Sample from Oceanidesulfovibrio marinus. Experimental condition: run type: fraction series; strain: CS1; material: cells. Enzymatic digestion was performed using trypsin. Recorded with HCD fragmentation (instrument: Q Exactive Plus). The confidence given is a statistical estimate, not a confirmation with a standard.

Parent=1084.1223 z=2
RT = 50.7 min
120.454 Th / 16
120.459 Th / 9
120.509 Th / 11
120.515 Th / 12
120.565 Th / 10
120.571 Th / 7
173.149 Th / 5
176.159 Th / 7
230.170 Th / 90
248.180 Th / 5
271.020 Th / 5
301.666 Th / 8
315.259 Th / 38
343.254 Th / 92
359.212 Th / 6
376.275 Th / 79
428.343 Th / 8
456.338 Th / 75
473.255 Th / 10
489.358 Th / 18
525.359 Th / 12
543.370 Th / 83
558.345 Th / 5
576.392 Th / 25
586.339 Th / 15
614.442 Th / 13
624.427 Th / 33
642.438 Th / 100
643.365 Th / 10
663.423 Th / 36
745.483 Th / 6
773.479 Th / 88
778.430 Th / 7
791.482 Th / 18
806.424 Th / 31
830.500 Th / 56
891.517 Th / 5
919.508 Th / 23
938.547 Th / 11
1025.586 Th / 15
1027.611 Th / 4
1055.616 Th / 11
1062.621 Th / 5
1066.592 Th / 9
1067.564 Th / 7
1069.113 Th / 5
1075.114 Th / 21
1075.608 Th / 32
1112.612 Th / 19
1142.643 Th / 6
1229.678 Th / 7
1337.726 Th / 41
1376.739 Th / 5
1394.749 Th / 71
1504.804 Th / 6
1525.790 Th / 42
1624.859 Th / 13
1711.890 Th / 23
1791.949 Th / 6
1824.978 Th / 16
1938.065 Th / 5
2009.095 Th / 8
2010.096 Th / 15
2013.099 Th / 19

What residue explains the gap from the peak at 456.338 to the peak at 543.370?
Between the peaks lies a gap of 87.032, matching serine (S), for which the residue mass is 87.032.

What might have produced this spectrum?
(tmt)-ILSVMGPQSSFQSSLK(tmt)
Posterior probability: 0.90

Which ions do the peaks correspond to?
230.17 tag ion | 315.26 a1 | 343.25 b1 | 376.28 y1 | 428.34 a2 | 456.34 b2 | 489.36 y2 | 525.36 b3-H2O | 543.37 b3 | 576.39 y3 | 614.44 a4 | 624.43 b4-H2O | 642.44 b4 | 663.42 y4 | 745.48 a5 | 773.48 b5 | 791.48 y5 | 830.50 b6 | 938.55 y6 | 1025.59 y7 | 1027.61 a8 | 1055.62 b8 | 1075.11 precursor-H2O 2+ | 1075.61 precursor-NH3 2+ | 1112.61 y8 | 1142.64 b9 | 1229.68 b10 | 1337.73 y10 | 1376.74 b11 | 1394.75 y11 | 1504.80 b12 | 1525.79 y12 | 1624.86 y13 | 1711.89 y14 | 1791.95 b15 | 1824.98 y15